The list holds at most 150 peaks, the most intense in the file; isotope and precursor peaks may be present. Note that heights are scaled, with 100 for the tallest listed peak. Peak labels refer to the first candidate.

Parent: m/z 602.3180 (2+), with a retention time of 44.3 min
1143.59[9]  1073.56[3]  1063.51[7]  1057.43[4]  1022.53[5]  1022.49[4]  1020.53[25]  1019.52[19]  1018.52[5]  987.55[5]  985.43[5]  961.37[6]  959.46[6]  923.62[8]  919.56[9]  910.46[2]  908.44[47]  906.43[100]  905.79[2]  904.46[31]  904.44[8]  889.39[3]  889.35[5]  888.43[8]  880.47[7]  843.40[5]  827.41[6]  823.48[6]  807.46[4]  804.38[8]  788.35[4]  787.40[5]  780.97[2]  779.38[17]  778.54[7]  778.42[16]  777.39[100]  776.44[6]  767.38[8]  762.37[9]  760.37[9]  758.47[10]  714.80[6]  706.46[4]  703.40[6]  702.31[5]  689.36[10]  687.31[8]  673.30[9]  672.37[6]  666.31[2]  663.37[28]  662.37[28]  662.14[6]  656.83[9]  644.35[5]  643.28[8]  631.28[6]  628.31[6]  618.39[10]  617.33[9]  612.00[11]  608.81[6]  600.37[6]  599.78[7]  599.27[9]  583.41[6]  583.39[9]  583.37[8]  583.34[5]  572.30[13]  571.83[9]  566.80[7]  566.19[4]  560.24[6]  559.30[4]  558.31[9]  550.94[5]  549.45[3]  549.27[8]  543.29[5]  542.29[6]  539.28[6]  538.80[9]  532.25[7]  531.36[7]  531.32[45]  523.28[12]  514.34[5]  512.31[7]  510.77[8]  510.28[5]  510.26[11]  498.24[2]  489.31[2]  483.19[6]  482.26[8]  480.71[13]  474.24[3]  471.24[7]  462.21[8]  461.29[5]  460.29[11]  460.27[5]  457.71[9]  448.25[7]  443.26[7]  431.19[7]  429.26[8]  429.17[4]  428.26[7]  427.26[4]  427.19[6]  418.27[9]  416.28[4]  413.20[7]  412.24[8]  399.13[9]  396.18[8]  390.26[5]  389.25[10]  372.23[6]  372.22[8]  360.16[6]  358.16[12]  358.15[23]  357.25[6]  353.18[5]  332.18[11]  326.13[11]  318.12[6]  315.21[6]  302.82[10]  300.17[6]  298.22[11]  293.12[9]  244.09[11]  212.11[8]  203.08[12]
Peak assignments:
mz,ion
389.25,y3 +LTR
460.29,y4 +A
531.32,y5 +A
662.37,y6 +M
777.39,y7 +D
906.43,y8 +E
1019.52,y9 +L
510.26,y9(2+)
566.80,y10(2+) +L
298.22,b3 +ALL
542.29,b5 +ED
372.22,y3-NH3
443.26,y4-NH3
644.35,y6-H2O
760.37,y7-NH3
888.43,y8-H2O
910.46,b9-H2O
358.16,internal LED
461.29,y4+i
510.77,y9(2+)+i
Match: ALLEDMAALTR
Probability: 90%
Modifications: none; Elemental formula: C51H90N14O17S; Theoretical neutral mass: 1202.6329 Da; Explained intensity: 31%; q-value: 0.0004; Species: Caulobacter vibrioides; Measured neutral mass: 1202.621 Da; Order not shown by the fragments: L9-R11

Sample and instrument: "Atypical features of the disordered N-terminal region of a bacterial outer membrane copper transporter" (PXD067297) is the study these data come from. Sample origin: Caulobacter vibrioides NA1000. Sample details: strain: NA1000; medium: PYE. The proteins underwent trypsin digestion. MS used: timsTOF Pro.